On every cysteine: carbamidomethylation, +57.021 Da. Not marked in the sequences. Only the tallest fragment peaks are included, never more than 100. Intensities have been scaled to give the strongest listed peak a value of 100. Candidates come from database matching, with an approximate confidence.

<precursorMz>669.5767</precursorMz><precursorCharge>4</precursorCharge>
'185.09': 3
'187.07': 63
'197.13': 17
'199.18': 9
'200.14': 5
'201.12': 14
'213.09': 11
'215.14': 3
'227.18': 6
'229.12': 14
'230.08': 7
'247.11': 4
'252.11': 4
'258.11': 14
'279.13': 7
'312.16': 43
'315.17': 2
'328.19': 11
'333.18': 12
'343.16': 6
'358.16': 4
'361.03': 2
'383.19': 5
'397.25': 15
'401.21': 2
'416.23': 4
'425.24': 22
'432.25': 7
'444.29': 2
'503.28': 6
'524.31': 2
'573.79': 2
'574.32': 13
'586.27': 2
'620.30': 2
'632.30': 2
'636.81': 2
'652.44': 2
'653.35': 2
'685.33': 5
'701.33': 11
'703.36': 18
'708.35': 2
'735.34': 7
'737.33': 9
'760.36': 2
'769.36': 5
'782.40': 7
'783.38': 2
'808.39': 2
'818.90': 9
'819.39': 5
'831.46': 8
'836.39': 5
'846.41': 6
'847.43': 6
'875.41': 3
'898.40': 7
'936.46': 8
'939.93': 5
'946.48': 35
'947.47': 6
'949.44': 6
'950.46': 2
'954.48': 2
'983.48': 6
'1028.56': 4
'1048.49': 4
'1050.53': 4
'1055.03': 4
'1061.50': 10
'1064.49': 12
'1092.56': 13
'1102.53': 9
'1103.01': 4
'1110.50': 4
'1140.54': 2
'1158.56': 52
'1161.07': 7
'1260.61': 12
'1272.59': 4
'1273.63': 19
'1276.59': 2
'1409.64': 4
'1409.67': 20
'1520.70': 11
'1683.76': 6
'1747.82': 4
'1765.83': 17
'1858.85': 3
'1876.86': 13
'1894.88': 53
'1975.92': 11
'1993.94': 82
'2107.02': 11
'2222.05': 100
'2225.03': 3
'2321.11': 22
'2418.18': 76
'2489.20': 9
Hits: {"DAAPVDIVEEVQHNPN[Deamidated]DKEAAVGEK": "98%"}
Modifications: deamidation on N16; Calculated monoisotopic mass: 2674.2722 Da; Error: +2.0 ppm; Intensity explained: 76%; Cleavages seen: 21 of 24; Stretches of unproven order: D1-A2, G23-K25
Annotated peaks:
185.09: internal PN[Deamidated]-CO
187.07: b_2+
197.13: internal PV
201.12: internal DI-CO
213.09: internal PN[Deamidated]
229.12: internal DI
252.11: internal HN
258.11: b_3+
312.16: internal PVD
315.17: y_3-H2O+
328.19: internal VDI
333.18: y_3+
358.16: internal VEE
383.19: internal APVD
416.23: y_8++
425.24: internal PVDI
432.25: y_4+
503.28: y_5+
524.31: internal PVDIV
574.32: y_6+
632.30: y_17+++
636.81: y_12++
653.35: internal PVDIVE
701.33: b_19+++
703.36: y_7+
760.36: y_14-H2O++
769.36: y_14++
818.90: y_15++
831.46: y_8+
946.48: y_9+
1061.50: y_10+
1102.53: y_20-H2O++
1103.01: y_20-NH3++
1140.54: y_11-H2O+
1158.56: y_11+
1161.07: y_21++
1272.59: y_12+
1409.67: y_13+
1520.70: y_14-NH3+
1747.82: y_16-H2O+
1765.83: y_16+
1876.86: y_17-H2O+
1894.88: y_17+
1975.92: y_18-H2O+
1993.94: y_18+
2107.02: y_19+
2222.05: y_20+
2321.11: y_21+
2418.18: y_22+
2489.20: y_23+

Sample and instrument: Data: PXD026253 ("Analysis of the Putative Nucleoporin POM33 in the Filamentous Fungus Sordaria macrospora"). Sample species: Sordaria macrospora. Mycelium grown 3 d in liquid BMM; anti-TagRFP-T immunoprecipitation on Protein G Dynabeads; SDS-PAGE, lanes cut into 4 pieces, tryptic in-gel digestion, C18 StageTips; nanoLC C18 94 min gradient, Q Exactive HF, top10 HCD DDA; MaxQuant LFQ. Conditions of this sample: material: mycelium; medium: biomalt maize medium (BMM), liquid; time: 3 days growth; extract: anti-TagRFP-T pulldown, in-gel tryptic digest. The protease here was trypsin. Acquisition instrument: Q Exactive HF. Fragment peaks have been charge-reduced to 1+ wherever their charge could be determined.